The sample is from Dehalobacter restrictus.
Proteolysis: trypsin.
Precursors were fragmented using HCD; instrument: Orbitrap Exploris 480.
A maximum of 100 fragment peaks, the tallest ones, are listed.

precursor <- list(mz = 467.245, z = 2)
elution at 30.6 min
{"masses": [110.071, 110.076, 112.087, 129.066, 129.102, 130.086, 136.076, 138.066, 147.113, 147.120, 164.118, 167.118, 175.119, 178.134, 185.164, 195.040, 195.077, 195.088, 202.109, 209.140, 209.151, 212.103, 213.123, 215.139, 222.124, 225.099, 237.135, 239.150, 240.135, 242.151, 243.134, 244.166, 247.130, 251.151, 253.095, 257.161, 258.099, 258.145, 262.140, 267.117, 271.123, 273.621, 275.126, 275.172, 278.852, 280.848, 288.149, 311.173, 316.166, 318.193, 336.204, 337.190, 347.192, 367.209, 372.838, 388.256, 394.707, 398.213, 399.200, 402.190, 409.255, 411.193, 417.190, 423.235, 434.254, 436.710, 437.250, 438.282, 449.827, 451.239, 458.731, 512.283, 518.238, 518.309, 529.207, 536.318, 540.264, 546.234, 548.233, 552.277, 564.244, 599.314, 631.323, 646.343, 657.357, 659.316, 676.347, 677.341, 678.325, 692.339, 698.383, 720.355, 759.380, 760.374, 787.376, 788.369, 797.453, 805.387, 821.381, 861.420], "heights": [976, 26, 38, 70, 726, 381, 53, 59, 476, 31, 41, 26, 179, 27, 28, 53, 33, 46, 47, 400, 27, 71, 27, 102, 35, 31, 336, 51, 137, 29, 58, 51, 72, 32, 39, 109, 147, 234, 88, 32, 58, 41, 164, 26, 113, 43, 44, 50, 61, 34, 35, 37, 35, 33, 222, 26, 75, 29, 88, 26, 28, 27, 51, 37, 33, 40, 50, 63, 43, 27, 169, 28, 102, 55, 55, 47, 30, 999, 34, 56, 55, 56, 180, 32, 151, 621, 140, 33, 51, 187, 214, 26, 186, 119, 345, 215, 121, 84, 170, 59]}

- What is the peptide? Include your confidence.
  MREEIQK
Confidence: 95%

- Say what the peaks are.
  [(112.087, "R-NH3 immonium"), (129.102, "y1-H2O+"), (130.086, "y1-NH3+"), (147.113, "y1+"), (257.161, "y2-H2O+"), (258.145, "y2-NH3+"), (271.123, "b2-NH3+"), (273.621, "b4++"), (275.172, "y2+"), (288.149, "b2+"), (388.256, "y3+"), (417.190, "b3+"), (458.731, "parent-NH3++"), (518.238, "a4+"), (529.207, "b4-NH3+"), (546.234, "b4+"), (631.323, "a5+"), (646.343, "y5+"), (659.316, "b5+"), (759.380, "a6+"), (787.376, "b6+")]
Probable second peptide in the scan: HVVSLHDK (2+), giving b2+ 237.135, y2+ 262.140, b3+ 336.204, y3+ 399.200, b4+ 423.235, y4+ 512.283, b5+ 536.318, y5+ 599.314, y6+ 698.383, y7+ 797.453